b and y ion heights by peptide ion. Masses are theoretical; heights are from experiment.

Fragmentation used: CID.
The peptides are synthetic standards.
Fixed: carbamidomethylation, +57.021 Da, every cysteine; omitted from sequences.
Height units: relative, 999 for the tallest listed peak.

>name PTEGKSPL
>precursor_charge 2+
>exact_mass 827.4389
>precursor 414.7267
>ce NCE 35
m/z,INTENSITY,Annotation
132.102,80,y1
199.108,500,b2
229.155,480,y2
300.653,80,b6(2+)
316.187,280,y3
328.150,140,b3
349.179,669,b7(2+)
366.200,100,y7(2+)
385.172,130,b4
444.282,90,y4
501.303,430,y5
513.267,440,b5
600.299,250,b6
630.346,999,y6
697.352,70,b7
731.393,549,y7
//

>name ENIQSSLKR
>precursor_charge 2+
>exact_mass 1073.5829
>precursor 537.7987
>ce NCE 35
m/z,INTENSITY,Annotation
175.119,154,y1
244.093,230,b2
303.214,77,y2
357.177,154,b3
416.298,538,y3
473.277,307,y8(2+)
503.330,307,y4
590.362,999,y5
718.421,999,y6
831.505,307,y7
//

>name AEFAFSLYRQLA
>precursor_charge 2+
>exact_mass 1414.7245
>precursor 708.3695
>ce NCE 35
m/z,INTENSITY,Annotation
331.198,30,y3
348.155,40,b3
419.193,50,b4
425.743,40,y7(2+)
487.299,170,y4
534.795,20,y9(2+)
543.274,90,b9(2+)
566.261,90,b5
607.304,819,b10(2+)
608.330,190,y10(2+)
650.362,629,y5
653.293,80,b6
663.846,999,b11(2+)
672.851,10,y11(2+)
763.446,80,y6
766.377,150,b7
850.478,200,y7
929.440,70,b8
997.547,100,y8
1068.584,30,y9
1085.542,160,b9
1213.600,200,b10
1215.652,80,y10
//

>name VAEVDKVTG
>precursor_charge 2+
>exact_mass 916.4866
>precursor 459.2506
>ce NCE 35
m/z,INTENSITY,Annotation
171.113,420,b2
177.087,310,y2
276.155,40,y3
300.155,300,b3
371.211,110,b7(2+)
374.198,150,y7(2+)
399.224,300,b4
404.250,300,y4
409.716,90,y8(2+)
421.735,729,b8(2+)
514.251,130,b5
519.277,430,y5
618.346,529,y6
642.346,80,b6
741.414,629,b7
747.388,999,y7
818.425,130,y8
842.462,20,b8
//

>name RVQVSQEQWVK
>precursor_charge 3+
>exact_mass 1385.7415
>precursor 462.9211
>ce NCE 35
m/z,INTENSITY,Annotation
147.113,160,y1
192.621,37,b3(2+)
216.634,37,y3(2+)
242.156,74,b4(2+)
246.181,123,y2
256.177,37,b2
280.663,37,y4(2+)
285.672,938,b5(2+)
345.184,111,y5(2+)
349.701,123,b6(2+)
384.235,432,b3
409.214,419,y6(2+)
414.222,345,b7(2+)
432.261,173,y3
452.730,444,y7(2+)
478.251,136,b8(2+)
483.304,851,b4
502.264,99,y8(2+)
560.319,358,y4
566.293,12,y9(2+)
570.336,308,b5
571.291,654,b9(2+)
620.825,999,b10(2+)
689.362,617,y5
698.394,123,b6
817.420,555,y6
827.437,25,b7
904.452,86,y7
955.496,25,b8
//

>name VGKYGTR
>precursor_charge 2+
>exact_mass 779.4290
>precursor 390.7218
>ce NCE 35
m/z,INTENSITY,Annotation
157.097,30,b2
175.119,60,y1
276.167,20,y2
285.192,90,b3
312.677,519,y5(2+)
333.188,400,y3
341.188,699,y6(2+)
448.255,190,b4
496.251,999,y4
606.325,20,b6
624.346,100,y5
681.368,180,y6
//

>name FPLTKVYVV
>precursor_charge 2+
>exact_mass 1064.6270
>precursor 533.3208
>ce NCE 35
m/z,INTENSITY,Annotation
217.155,180,y2
245.128,140,b2
343.715,10,b6(2+)
358.213,60,b3
380.218,20,y3
411.260,70,y7(2+)
425.247,80,b7(2+)
459.787,999,y8(2+)
474.781,450,b8(2+)
479.286,10,y4
587.355,50,b5
607.381,80,y5
686.424,130,b6
708.429,240,y6
821.513,430,y7
849.487,180,b7
918.566,60,y8
948.555,230,b8
//

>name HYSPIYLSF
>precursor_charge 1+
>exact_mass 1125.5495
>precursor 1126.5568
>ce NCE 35
m/z,INTENSITY,Annotation
388.162,50,b3
529.266,80,y4
598.298,150,b5
642.350,20,y5
739.403,450,y6
761.362,310,b6
826.435,290,y7
874.446,999,b7
961.478,629,b8
//

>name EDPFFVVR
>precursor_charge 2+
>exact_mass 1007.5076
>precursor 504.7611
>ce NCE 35
m/z,INTENSITY,Annotation
175.119,80,y1
245.077,80,b2
260.666,10,y4(2+)
274.187,619,y2
342.130,20,b3
373.256,629,y3
382.726,999,y6(2+)
440.240,30,y7(2+)
489.198,40,b4
520.324,220,y4
636.266,40,b5
667.393,50,y5
735.335,20,b6
764.445,240,y6
834.403,20,b7
//

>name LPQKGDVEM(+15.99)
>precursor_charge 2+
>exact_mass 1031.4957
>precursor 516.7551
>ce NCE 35
m/z,INTENSITY,Annotation
166.053,80,y1
211.144,20,b2
295.096,40,y2
394.164,30,y3
411.687,30,y7(2+)
434.232,20,b8(2+)
460.213,999,y8(2+)
467.298,40,b4
566.213,30,y5
639.346,40,b6
694.308,50,y6
738.414,100,b7
822.366,80,y7
867.457,200,b8
919.419,40,y8
//